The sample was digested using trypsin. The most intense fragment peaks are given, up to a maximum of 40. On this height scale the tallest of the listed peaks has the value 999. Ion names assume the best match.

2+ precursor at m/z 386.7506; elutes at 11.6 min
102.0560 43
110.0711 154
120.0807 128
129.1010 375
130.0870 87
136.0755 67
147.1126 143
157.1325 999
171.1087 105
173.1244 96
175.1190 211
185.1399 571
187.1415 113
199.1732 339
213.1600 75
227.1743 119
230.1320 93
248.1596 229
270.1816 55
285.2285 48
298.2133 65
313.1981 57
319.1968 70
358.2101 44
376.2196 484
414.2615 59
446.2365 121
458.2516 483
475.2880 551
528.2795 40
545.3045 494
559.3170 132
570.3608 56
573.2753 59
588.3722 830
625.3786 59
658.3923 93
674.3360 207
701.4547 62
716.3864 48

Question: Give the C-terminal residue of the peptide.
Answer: It is lysine (K).

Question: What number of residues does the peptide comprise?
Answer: Residues: 8.

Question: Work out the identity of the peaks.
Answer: [(147.1126, "y1"), (248.1596, "y2"), (319.1968, "y3"), (376.2196, "y4"), (475.2880, "y5"), (588.3722, "y6"), (701.4547, "y7"), (298.2133, "b3"), (129.1010, "y1-H2O"), (130.0870, "y1-NH3"), (358.2101, "y4-H2O"), (570.3608, "y6-H2O"), (157.1325, "a2"), (213.1600, "internal LV"), (227.1743, "internal LL"), (270.1816, "internal LVG")]

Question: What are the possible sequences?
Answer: ALLVGATK (0.99)

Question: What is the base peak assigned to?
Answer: mz=157.1325; ion=a2; description=the first 2 residues (AL), charge 1+, minus CO

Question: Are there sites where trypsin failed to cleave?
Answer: There are none.

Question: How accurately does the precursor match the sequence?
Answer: The calculated value is m/z 386.7500, and the resulting error is +1.6 ppm.

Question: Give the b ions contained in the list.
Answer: b3.